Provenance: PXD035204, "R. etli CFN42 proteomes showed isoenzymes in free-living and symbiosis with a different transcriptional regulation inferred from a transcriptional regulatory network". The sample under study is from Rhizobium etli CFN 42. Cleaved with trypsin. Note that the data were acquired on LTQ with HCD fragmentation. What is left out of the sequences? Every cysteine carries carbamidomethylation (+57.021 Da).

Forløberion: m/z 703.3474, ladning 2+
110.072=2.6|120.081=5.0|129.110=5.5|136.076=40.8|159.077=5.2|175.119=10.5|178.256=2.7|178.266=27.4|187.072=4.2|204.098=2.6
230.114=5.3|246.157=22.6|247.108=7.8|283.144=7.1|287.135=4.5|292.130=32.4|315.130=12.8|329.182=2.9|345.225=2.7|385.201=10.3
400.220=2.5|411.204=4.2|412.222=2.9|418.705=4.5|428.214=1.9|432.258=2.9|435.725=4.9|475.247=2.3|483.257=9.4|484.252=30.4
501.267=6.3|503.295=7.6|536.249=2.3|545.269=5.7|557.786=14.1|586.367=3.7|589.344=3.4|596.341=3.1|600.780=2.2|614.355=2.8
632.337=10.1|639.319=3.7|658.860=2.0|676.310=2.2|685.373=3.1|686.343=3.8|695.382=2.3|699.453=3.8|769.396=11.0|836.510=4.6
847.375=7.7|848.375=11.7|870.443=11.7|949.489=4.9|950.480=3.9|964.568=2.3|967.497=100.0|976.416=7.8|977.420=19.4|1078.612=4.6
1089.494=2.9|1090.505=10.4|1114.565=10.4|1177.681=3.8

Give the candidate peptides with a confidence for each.
GAYFPTHEASGLR
ID confidence: 0.99

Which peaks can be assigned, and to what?
110.07 -> Imm-H, 120.08 -> Imm-F, 136.08 -> Imm-Y, 159.08 -> internal AS, 175.12 -> y1, 292.13 -> b3, 345.23 -> y3, 385.20 -> y7++, 432.26 -> y4, 435.73 -> y8++, 475.25 -> y9-H2O++, 484.25 -> y9++, 503.30 -> y5, 536.25 -> b5, 557.79 -> y10++, 632.34 -> y6, 639.32 -> y11++, 769.40 -> y7, 870.44 -> y8, 949.49 -> y9-H2O, 967.50 -> y9, 1114.57 -> y10
Probably mixed in: TQVNQHLQIGIR [z=2] - 230.11 -> b2, 329.18 -> b3, 586.37 -> y5, 699.45 -> y6, 836.51 -> y7, 964.57 -> y8, 1078.61 -> y9, 1177.68 -> y10